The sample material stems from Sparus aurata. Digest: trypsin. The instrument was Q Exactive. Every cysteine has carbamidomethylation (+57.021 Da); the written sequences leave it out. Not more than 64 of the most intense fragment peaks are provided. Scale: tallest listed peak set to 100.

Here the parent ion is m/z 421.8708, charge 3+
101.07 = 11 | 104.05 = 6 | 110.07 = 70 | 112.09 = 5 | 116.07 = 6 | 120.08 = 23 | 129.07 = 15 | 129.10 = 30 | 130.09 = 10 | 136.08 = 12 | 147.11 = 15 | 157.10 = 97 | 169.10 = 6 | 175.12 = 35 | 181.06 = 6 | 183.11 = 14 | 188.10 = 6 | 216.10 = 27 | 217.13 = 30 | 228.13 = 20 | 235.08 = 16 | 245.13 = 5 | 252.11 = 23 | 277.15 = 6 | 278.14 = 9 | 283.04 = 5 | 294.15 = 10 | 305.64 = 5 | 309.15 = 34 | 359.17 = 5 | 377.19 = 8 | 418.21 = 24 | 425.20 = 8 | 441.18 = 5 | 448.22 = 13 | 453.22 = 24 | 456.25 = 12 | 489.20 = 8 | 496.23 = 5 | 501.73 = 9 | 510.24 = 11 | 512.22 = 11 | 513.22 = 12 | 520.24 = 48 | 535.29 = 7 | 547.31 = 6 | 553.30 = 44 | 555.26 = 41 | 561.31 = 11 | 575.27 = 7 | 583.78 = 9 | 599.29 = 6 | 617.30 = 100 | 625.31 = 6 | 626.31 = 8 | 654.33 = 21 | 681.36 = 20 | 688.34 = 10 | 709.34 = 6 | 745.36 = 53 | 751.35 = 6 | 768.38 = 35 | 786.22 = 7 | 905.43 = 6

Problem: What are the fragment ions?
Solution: 110.07 [immonium H]; 112.09 [immonium R-NH3]; 120.08 [immonium F]; 175.12 [y1]; 217.13 [a2]; 245.13 [b2]; 278.14 [y4^2+]; 305.64 [b5^2+]; 359.17 [b3]; 418.21 [y3]; 453.22 [y7^2+]; 496.23 [b4]; 501.73 [y8-NH3^2+]; 510.24 [y8^2+]; 513.22 [internal FNHN]; 555.26 [y4]; 575.27 [y9-NH3^2+]; 583.78 [y9^2+]; 654.33 [y5]; 709.34 [b6]; 751.35 [y6-NH3]; 768.38 [y6]; 905.43 [y7]

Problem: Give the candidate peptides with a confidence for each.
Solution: PFNHNVHNER (near certain, 99%)

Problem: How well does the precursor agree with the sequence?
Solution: By calculation the m/z is 421.8708, which means an error of +0.1 ppm.

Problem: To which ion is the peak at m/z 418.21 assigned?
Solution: Ion: y3. m/z: 418.21. Corresponds to the last 3 residues (NER), charge 1+.

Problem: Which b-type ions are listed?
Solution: b2, b3, b4, b5 and b6.